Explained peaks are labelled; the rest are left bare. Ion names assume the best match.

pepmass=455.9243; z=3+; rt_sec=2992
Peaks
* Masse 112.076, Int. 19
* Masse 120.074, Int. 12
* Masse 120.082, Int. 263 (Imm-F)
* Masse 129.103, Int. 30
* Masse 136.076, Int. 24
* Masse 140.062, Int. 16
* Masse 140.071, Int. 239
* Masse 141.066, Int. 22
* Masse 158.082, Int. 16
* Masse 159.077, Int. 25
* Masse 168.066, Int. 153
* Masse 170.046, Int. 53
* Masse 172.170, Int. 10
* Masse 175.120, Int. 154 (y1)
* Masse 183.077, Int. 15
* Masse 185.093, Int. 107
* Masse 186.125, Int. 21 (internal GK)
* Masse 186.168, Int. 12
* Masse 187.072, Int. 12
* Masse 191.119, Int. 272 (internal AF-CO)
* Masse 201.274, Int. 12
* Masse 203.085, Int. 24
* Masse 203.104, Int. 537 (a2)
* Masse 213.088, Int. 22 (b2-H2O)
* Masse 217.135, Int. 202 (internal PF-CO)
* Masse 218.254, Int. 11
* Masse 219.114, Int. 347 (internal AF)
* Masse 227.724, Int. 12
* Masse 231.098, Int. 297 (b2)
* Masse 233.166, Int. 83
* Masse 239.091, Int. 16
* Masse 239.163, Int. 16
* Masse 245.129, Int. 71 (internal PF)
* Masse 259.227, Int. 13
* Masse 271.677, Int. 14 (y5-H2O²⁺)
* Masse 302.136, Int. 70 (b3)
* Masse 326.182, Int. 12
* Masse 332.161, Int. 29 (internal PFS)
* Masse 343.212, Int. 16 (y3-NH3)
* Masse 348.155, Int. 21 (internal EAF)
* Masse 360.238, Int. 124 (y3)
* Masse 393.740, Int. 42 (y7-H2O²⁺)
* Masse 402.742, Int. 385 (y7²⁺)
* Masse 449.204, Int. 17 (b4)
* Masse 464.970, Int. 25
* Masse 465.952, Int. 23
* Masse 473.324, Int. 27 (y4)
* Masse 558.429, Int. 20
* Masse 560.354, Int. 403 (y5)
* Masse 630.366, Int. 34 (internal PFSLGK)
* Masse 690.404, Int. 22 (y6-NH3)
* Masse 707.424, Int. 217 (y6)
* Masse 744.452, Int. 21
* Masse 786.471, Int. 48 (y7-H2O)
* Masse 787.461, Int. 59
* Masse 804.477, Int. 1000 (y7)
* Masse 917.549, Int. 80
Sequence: TEAFIPFSLGKR
Confidence in the match: firm
Alternatives: none
Error: +4.3 ppm
Cleavages seen: 9 of 11
Species: Homo sapiens

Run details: Source species: Homo sapiens. The enzyme used for digestion was trypsin. Fragmentation by HCD.